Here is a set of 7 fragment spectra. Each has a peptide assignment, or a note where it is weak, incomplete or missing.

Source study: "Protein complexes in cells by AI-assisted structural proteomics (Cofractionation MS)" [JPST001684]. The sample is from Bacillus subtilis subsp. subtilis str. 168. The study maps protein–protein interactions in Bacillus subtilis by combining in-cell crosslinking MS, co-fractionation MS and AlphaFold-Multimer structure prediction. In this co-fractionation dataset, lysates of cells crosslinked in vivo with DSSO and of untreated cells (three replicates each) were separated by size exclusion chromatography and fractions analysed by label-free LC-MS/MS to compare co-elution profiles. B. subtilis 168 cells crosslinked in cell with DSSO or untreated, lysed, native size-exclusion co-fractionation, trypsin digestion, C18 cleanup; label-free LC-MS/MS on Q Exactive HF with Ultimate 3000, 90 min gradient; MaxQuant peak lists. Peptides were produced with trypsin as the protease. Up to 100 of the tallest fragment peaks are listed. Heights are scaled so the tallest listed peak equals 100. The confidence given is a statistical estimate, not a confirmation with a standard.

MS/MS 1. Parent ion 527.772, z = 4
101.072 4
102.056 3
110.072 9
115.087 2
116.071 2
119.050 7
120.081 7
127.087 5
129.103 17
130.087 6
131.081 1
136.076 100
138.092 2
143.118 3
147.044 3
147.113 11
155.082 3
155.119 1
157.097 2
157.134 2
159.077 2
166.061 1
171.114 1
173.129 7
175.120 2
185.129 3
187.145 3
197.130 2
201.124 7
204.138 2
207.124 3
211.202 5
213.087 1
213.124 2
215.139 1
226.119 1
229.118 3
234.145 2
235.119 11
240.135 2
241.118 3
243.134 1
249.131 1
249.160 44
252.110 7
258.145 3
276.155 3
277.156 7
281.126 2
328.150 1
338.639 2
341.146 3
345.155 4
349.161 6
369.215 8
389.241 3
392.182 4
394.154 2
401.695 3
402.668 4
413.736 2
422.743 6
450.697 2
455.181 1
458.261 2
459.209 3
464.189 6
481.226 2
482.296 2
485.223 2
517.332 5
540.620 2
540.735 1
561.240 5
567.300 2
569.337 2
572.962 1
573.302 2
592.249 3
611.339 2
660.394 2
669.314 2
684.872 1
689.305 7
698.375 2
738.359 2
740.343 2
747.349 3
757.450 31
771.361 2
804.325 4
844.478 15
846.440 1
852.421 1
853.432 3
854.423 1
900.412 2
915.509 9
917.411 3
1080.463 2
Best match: YIDPHNPDQLASPE(me)KLEK (0.90)
Assigned peaks: y1 at 147.11 | y2 at 276.16 | y3 at 389.24 | y4 at 517.33 | y5 at 660.39 | y6 at 757.45 | y7 at 844.48 | y7++ at 422.74 | y8 at 915.51 | y8++ at 458.26 | y12++ at 684.87 | y14+++ at 540.62 | y15+++ at 572.96 | b2 at 277.16 | b3 at 392.18 | b6 at 740.34 | b9 at 1080.46 | b9++ at 540.74 | y1-H2O at 129.10 | y1-NH3 at 130.09 | y2-H2O at 258.15 | y7-H2O++ at 413.74 | a2 at 249.16 | int. AS-CO at 131.08 | int. LA-CO at 157.13 | int. AS at 159.08 | int. LA at 185.13 | int. ID-CO at 201.12 | int. PH-CO at 207.12 | int. DP at 213.09 | int. PE(me)-CO at 213.12 | int. LE-CO at 215.14 | int. ID at 229.12 | int. PH at 235.12 | int. PE(me) at 241.12 | int. LE at 243.13 | int. HN at 252.11 | int. SPE(me) at 328.15 | int. PDQ at 341.15 | int. PHN at 349.16 | int. PE(me)K at 369.22 | int. DPHN at 464.19 | int. PE(me)KL at 482.30 | int. PHNPD at 561.24 | int. PE(me)KLE at 611.34 | int. PHNPDQ at 689.31 | imm(Q) at 101.07 | imm(E) at 102.06 | imm(H) at 110.07 | imm(Y) at 136.08 | y15+++ isotope at 573.30

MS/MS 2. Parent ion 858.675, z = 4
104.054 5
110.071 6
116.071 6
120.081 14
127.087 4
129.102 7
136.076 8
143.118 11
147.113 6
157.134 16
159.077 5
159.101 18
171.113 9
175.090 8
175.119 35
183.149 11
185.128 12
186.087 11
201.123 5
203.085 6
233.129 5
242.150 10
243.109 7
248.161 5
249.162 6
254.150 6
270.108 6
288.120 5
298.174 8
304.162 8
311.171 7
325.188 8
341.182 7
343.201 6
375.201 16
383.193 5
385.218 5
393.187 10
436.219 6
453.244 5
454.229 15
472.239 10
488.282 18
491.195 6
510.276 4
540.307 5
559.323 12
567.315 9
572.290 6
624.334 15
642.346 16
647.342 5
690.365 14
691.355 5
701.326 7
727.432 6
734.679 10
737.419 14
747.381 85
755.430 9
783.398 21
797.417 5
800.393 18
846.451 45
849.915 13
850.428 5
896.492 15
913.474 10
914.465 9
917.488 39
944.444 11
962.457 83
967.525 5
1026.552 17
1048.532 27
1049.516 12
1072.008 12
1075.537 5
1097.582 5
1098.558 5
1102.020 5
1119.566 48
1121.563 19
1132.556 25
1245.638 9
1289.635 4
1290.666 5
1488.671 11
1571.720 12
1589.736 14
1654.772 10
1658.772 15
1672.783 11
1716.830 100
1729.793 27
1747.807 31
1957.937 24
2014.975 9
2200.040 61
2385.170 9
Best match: no peptide assigned

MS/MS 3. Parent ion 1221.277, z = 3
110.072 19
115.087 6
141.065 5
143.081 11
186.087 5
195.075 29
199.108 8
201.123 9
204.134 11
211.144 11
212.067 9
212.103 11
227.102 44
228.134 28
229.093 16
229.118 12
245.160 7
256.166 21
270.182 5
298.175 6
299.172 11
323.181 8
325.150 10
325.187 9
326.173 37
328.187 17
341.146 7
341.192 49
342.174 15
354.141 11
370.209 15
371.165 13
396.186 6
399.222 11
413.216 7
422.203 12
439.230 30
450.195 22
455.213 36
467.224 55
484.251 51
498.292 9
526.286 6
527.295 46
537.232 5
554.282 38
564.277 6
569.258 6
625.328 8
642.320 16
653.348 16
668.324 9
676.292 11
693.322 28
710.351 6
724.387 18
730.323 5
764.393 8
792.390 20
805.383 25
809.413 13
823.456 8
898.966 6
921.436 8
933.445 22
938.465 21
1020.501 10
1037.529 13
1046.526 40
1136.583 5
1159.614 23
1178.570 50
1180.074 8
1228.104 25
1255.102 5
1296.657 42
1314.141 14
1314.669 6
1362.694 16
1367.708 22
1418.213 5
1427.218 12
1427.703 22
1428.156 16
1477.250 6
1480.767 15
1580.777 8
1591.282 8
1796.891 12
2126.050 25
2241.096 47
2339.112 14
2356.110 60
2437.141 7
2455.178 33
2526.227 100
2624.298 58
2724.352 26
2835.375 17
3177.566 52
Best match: AALNNPEVEVVAVN(deam)DLTDANMLAHLLQYDSVHGK (0.90)
Assigned peaks: y2 at 204.13 | y3 at 341.19 | y5 at 527.30 | y6 at 642.32 | y7 at 805.38 | y8 at 933.45 | y8++ at 467.22 | y9 at 1046.53 | y10 at 1159.61 | y11 at 1296.66 | y12 at 1367.71 | y13 at 1480.77 | y16 at 1796.89 | y16++ at 898.97 | y19 at 2126.05 | y20 at 2241.10 | y21 at 2356.11 | y21++ at 1178.57 | y22 at 2455.18 | y22++ at 1228.10 | y23 at 2526.23 | y25 at 2724.35 | y25++ at 1362.69 | y26++ at 1427.22 | b2 at 143.08 | b3 at 256.17 | b4 at 370.21 | b5 at 484.25 | b7 at 710.35 | b8 at 809.41 | b9 at 938.47 | b10 at 1037.53 | b11 at 1136.58 | y3-H2O at 323.18 | y21-NH3 at 2339.11 | y22-H2O at 2437.14 | y23-NH3++ at 1255.10 | y26-H2O at 2835.38 | y26-H2O++ at 1418.21 | y29-H2O++ at 1580.78 | b6-NH3 at 564.28 | b7-NH3 at 693.32 | b8-NH3 at 792.39 | b9-NH3 at 921.44 | b10-NH3 at 1020.50 | a2 at 115.09 | int. AN at 186.09 | int. PE-CO at 199.11 | int. EV-CO at 201.12 | int. NP at 212.10 | int. PE at 227.10 | int. LN at 228.13 | int. NN at 229.09 | int. EV at 229.12 | int. VVA at 270.18 | int. ALN at 299.17 | int. PEV at 326.17 | int. VEV at 328.19 | int. NPE at 341.15 | int. EVVA at 399.22 | int. ALNN at 413.22 | int. LNNP at 439.23 | int. PEVE at 455.21 | int. PEVEV at 554.28 | int. PEVEVV at 653.35 | imm(H) at 110.07

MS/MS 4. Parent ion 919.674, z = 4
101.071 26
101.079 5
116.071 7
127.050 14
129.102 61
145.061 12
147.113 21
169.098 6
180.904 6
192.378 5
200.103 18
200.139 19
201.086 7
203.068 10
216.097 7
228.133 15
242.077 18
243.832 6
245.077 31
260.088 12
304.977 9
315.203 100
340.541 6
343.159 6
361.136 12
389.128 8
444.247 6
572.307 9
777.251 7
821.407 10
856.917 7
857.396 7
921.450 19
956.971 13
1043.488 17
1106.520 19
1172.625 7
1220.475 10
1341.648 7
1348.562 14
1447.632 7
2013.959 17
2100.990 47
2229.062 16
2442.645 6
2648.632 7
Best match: GSDESDDAKTE(me)AQVQSTAEAGQDVAKE(me)EQAQEPAK (0.35) or GSDESDDAKTE(me)AQVQSTAEAGQDVAKEE(me)QAQEPAK (0.35)
Too few site-determining ions to place the modification firmly.
Assigned peaks (top candidate): y1 at 147.11 | y3 at 315.20 | y4 at 444.25 | y5 at 572.31 | y9 at 1043.49 | y15++ at 821.41 | y16++ at 856.92 | y17++ at 921.45 | y18++ at 956.97 | y19 at 2013.96 | y20 at 2100.99 | y21 at 2229.06 | b2 at 145.06 | b3 at 260.09 | b4 at 389.13 | b8 at 777.25 | b12 at 1220.48 | b13 at 1348.56 | b14 at 1447.63 | y1-H2O at 129.10 | y2-H2O at 200.14 | y21-NH3++ at 1106.52 | b2-H2O at 127.05 | b3-H2O at 242.08 | a4 at 361.14 | int. PA at 169.10 | int. AQ at 200.10 | int. AE at 201.09 | int. SD at 203.07 | int. QS at 216.10 | int. QV at 228.13 | int. DE at 245.08 | int. E(me)AQ at 343.16 | imm(Q) at 101.07

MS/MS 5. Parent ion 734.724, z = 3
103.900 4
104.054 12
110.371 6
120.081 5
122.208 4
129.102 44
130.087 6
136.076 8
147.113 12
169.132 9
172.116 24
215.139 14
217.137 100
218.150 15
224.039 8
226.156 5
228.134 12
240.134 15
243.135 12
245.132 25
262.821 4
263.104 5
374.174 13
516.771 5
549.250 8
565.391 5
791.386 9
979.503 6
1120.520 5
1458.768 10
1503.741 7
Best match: unknown

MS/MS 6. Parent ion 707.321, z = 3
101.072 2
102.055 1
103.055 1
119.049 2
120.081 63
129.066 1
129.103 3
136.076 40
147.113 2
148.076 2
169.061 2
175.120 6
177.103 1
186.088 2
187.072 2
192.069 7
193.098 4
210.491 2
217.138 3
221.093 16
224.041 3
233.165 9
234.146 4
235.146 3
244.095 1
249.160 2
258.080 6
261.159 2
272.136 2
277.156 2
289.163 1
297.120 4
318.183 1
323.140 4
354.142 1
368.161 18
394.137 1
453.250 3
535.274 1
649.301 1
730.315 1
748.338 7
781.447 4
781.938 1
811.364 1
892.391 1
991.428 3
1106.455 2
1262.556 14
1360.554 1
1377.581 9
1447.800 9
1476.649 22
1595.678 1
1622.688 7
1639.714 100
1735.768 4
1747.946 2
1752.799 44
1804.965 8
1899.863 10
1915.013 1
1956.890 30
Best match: YGFIYVDRDNEGN(-nh3)GTFNR (0.60) or YGFIYVDRDN(-nh3)EGNGTFNR (0.05) or YGFIYVDRDNEGNGTFN(-nh3)R (0.05)
Too few site-determining ions to place the modification firmly.
Assigned peaks (top candidate): y1 at 175.12 | y2 at 289.16 | y7 at 748.34 | y9 at 991.43 | y10 at 1106.46 | y11 at 1262.56 | y12 at 1377.58 | y13 at 1476.65 | y14 at 1639.71 | y15 at 1752.80 | y16 at 1899.86 | y17 at 1956.89 | b2 at 221.09 | b3 at 368.16 | y2-NH3 at 272.14 | y12-NH3 at 1360.55 | y14-NH3 at 1622.69 | y15-NH3 at 1735.77 | a2 at 193.10 | int. EG-H2O at 169.06 | int. EG at 187.07 | int. FI-CO at 233.17 | int. NE at 244.10 | int. IY-CO at 249.16 | int. FI at 261.16 | int. IY at 277.16 | int. GFI at 318.18 | imm(E) at 102.06 | imm(F) at 120.08 | imm(Y) at 136.08

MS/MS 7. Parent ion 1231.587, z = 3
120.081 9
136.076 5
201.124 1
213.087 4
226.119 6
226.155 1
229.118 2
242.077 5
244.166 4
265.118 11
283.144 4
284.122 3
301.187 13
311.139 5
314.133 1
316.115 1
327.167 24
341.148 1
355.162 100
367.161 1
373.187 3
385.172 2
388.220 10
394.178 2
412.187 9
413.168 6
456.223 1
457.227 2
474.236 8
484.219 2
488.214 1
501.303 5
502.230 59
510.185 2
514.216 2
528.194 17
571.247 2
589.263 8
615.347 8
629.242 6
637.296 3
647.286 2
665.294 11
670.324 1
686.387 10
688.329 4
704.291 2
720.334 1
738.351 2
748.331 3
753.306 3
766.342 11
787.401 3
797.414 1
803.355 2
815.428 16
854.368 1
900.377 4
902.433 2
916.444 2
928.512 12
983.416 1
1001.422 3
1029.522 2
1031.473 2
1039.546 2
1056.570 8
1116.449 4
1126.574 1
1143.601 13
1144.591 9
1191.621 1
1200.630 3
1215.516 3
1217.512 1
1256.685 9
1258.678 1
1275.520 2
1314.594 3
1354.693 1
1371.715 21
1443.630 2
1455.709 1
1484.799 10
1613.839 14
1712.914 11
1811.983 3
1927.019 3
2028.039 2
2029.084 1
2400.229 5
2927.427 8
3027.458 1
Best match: SN(-nh3)GLFYTPDAEDPQFTDVVEIDLSQIEANLSGPK (0.70)
Assigned peaks: y2 at 244.17 | y3 at 301.19 | y4 at 388.22 | y5 at 501.30 | y6 at 615.35 | y7 at 686.39 | y8 at 815.43 | y9 at 928.51 | y10 at 1056.57 | y11 at 1143.60 | y12 at 1256.69 | y13 at 1371.72 | y14 at 1484.80 | y15 at 1613.84 | y16 at 1712.91 | y17 at 1811.98 | y18 at 1927.02 | y19 at 2028.04 | y22 at 2400.23 | y22++ at 1200.63 | y27 at 2927.43 | b3 at 242.08 | b4 at 355.16 | b5 at 502.23 | b6 at 665.29 | b7 at 766.34 | y2-H2O at 226.16 | y8-H2O at 797.41 | y10-NH3 at 1039.55 | y11-NH3 at 1126.57 | y13-NH3 at 1354.69 | y22-H2O++ at 1191.62 | y27-NH3++ at 1455.71 | b5-H2O at 484.22 | b6-H2O at 647.29 | b7-H2O at 748.33 | b12-H2O at 1275.52 | a4 at 327.17 | a5 at 474.24 | a6 at 637.30 | a7 at 738.35 | int. LS at 201.12 | int. PD at 213.09 | int. PQ at 226.12 | int. VE at 229.12 | int. YT at 265.12 | int. FY-CO at 283.14 | int. PDA at 284.12 | int. FY at 311.14 | int. TPD at 314.13 | int. DAE at 316.12 | int. DPQ at 341.15 | int. PQF at 373.19 | int. TPDA at 385.17 | int. FYT-H2O at 394.18 | int. FYT at 412.19 | int. PDAE at 413.17 | int. VEID at 457.23 | int. DPQF at 488.21 | int. PDAED at 528.19 | int. PQFTD at 589.26 | int. PQFTDV at 688.33 | imm(F) at 120.08 | imm(Y) at 136.08